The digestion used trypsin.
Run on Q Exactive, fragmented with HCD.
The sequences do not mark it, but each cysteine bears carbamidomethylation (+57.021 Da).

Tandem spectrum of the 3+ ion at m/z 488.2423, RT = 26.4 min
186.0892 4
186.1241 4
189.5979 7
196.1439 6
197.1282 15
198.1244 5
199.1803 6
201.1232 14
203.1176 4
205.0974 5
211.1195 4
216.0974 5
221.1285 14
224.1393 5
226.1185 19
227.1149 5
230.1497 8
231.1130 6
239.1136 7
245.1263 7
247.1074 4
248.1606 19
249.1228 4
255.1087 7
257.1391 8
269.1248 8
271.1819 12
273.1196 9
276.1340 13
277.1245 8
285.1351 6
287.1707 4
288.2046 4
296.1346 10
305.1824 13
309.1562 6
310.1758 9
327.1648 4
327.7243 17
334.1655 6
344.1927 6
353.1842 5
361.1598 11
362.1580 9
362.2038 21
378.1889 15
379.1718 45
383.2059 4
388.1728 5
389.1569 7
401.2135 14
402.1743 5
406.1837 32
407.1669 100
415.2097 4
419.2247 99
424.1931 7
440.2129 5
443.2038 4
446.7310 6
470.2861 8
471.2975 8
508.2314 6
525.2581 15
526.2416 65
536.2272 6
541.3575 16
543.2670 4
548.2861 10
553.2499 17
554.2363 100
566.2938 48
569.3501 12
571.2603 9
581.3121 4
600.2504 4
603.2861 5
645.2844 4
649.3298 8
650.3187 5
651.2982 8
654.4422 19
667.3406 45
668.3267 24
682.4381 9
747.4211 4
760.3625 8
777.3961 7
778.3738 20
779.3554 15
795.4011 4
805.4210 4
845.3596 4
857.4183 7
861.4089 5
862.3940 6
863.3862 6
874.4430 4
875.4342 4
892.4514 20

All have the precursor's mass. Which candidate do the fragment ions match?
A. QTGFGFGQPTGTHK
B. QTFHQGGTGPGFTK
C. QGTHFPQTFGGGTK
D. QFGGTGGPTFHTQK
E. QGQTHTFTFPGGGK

Result: C, QGTHFPQTFGGGTK. Compare the matched b and y ions: 0 for A, 1 for B, 12 for C, 2 for D and 1 for E.

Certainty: 0.99
Ions assigned:
  248.1606 y2
  305.1824 y3
  362.2038 y4
  419.2247 y5
  566.2938 y6
  667.3406 y7
  795.4011 y8
  892.4514 y9
  446.7310 y9++
  186.0892 b2
  424.1931 b4
  571.2603 b5
  230.1497 y2-H2O
  287.1707 y3-H2O
  344.1927 y4-H2O
  401.2135 y5-H2O
  548.2861 y6-H2O
  649.3298 y7-H2O
  650.3187 y7-NH3
  777.3961 y8-H2O
  874.4430 y9-H2O
  875.4342 y9-NH3
  269.1248 b3-H2O
  406.1837 b4-H2O
  407.1669 b4-NH3
  553.2499 b5-H2O
  554.2363 b5-NH3
  779.3554 b7-NH3
  440.2129 b8-H2O++
  543.2670 a5
  198.1244 int. PQ-CO
  205.0974 int. FG
  211.1195 int. TH-CO
  216.0974 int. GGT
  221.1285 int. TF-CO
  226.1185 int. PQ
  231.1130 int. TF-H2O
  239.1136 int. TH
  245.1263 int. FP
  249.1228 int. TF
  257.1391 int. HF-CO
  273.1196 int. GGGT
  285.1351 int. HF
  296.1346 int. GTH
  309.1562 int. PQT-H2O
  327.1648 int. PQT
  443.2038 int. GTHF